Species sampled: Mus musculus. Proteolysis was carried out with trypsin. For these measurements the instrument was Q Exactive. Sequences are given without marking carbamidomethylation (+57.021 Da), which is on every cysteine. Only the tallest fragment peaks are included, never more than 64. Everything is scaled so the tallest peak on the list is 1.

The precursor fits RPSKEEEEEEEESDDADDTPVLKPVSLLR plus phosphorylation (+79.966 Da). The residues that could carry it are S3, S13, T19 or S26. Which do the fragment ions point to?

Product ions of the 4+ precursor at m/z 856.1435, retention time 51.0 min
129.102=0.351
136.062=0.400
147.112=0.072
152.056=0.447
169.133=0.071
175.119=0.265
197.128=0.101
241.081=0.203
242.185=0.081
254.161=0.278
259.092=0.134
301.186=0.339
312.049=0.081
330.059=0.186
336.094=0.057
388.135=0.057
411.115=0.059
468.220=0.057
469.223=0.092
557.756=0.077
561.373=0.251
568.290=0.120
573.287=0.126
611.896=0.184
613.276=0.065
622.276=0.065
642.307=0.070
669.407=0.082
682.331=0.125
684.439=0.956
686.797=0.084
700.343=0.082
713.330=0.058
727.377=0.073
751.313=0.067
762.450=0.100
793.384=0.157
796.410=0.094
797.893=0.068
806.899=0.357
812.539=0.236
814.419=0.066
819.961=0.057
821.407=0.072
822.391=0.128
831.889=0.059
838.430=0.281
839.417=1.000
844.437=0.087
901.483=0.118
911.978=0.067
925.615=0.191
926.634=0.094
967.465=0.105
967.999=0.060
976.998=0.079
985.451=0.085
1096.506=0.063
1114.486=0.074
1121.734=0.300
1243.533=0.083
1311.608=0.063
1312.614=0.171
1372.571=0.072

The evidence from y11++ at 611.896, y12++ at 669.407 and y14++ at 762.450 fits S13 and not T19. Fits S13, not S3: b11++ at 686.797, b8 at 985.451 and b10 at 1243.533. With the modification on S13 there is a fit to y10++ at 561.373, y6 at 684.439 and y10 at 1121.734; with it on S26 there is not. Modification site S13, peptide RPSKEEEEEEEES(ph)DDADDTPVLKPVSLLR.

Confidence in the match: secure
Labelled peaks: y1 175.119, b2 254.161, internal EEE 388.135, b9++ 557.756, y10++ 561.373, y11++ 611.896, b10-H2O++ 613.276, b10++ 622.276, y12++ 669.407, y6 684.439, b11++ 686.797, b6 727.377, b12++ 751.313, y14++ 762.450, y7 812.539, y15++ 819.961, y17-H3PO4++ 911.978, y8 925.615, b8-H2O 967.465, b8 985.451, b9-H2O 1096.506, b9 1114.486, y10 1121.734, b10 1243.533, b11 1372.571